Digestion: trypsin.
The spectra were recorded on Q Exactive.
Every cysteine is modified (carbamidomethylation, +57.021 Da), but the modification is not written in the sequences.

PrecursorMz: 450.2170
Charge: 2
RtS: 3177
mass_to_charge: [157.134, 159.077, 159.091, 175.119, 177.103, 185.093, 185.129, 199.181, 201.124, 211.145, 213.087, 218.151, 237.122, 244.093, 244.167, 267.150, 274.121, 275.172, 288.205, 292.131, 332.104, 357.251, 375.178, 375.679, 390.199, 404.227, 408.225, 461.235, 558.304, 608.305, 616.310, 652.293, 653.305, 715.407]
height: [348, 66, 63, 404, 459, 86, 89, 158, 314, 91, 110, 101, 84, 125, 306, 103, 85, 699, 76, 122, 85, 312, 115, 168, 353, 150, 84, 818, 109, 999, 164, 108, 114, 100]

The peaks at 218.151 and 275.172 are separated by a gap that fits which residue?
For a gap of 57.021, the match is glycine (G), with residue mass 57.021.

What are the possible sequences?
1. SGFFADGAK	99%

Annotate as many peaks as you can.
mz,ion
201.12,y2-NH3
218.15,y2
244.09,internal ADG
274.12,b3-H2O
275.17,y3
292.13,b3
390.20,y4
461.24,y5
608.31,y6